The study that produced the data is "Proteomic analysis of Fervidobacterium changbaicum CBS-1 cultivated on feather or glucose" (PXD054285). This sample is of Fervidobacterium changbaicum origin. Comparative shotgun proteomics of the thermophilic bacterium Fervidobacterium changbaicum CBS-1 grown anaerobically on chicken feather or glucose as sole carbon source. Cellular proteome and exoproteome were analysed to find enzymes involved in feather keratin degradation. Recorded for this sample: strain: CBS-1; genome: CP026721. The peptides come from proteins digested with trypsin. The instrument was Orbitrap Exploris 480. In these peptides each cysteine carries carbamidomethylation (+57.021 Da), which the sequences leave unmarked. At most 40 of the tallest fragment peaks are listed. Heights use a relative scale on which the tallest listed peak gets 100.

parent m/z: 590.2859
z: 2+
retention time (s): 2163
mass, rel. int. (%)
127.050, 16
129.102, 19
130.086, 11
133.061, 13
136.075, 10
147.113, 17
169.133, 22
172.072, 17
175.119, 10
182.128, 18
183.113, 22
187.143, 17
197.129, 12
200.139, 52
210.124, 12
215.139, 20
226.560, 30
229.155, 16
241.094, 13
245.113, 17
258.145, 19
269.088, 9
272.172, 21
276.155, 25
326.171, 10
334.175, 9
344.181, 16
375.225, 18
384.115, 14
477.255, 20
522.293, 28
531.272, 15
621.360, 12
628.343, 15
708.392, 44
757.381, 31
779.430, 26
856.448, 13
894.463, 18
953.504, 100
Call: GGGNDASVFVEK (prob. 0.99)
Elemental formula: C50H78N14O19 | Precursor mass error: +0.4 ppm | Matched intensity: 35% | Cleavages seen: 9 of 11 | Protein match: M42 family peptidase (CBS1_01645, A0ABX5QQC6) | Measured neutral mass: 1178.557 Da | Cleavage: one end was not made by the enzyme | Stretches of unproven order: none
Fragment annotation:
129.102,y1-H2O
130.086,y1-NH3
147.113,y1
172.072,b3
258.145,y2-H2O
269.088,b4-NH3
276.155,y2
334.175,int(SVF)
375.225,y3
384.115,b5-NH3
522.293,y4
621.360,y5
708.392,y6
779.430,y7
894.463,y8